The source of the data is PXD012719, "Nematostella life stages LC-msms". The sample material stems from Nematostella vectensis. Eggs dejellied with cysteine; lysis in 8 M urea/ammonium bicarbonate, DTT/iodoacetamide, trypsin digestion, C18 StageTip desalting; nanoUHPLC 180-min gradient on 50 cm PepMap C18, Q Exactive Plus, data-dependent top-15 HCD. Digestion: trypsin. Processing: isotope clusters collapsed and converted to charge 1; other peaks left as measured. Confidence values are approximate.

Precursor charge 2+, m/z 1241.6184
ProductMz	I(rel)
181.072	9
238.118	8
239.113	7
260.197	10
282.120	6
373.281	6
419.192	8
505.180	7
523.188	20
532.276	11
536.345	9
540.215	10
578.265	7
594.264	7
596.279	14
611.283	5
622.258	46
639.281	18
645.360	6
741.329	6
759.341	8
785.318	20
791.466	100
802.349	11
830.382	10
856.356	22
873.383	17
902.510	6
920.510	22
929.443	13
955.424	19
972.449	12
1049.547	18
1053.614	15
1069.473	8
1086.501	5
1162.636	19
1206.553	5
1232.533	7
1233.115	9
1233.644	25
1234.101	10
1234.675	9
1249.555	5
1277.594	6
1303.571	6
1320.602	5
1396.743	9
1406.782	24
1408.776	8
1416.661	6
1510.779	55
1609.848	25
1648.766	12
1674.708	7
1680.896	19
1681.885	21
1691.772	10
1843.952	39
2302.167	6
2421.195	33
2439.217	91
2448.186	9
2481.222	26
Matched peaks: 260.197 (y2); 373.281 (y3); 536.345 (y4); 791.466 (y7); 920.510 (y8); 1049.547 (y9); 1162.636 (y10); 1396.743 (y12); 1510.779 (y13); 1609.848 (y14); 1680.896 (y15); 1843.952 (y16); 2302.167 (y21); 181.072 (b1); 282.120 (b2); 540.215 (b5); 639.281 (b6); 802.349 (b7); 873.383 (b8); 972.449 (b9); 1086.501 (b10); 1249.555 (b11); 1320.602 (b12); 1691.772 (b15); 902.510 (y8-H2O); 523.188 (b5-NH3); 622.258 (b6-NH3); 785.318 (b7-NH3); 856.356 (b8-NH3); 955.424 (b9-NH3); 1069.473 (b10-NH3); 1232.533 (b11-NH3); 1303.571 (b12-NH3); 1416.661 (b13-NH3); 1233.115 (p-NH3²⁺); 419.192 (int. PGTY); 532.276 (int. PGTYI); 645.360 (int. PGTYIL); 1681.885 (y15 13C)
Peptide matches:
1) [+43.0058]-HTGSNVYAVNYALEEPGTYILK (confidence 90%)
Modifications: carbamylation on the N-terminus
Calculated mass: 2481.2176 Da
Matched intensity: 64%
Bond coverage: 16 of 21
Protein match: Calponin-homology (CH) domain-containing protein (NEMVEDRAFT_v1g239614, A7RNL3)
Position in protein: 3329-3350
Residues whose order the peaks leave open: G3-N5, P16-T18, L21-K22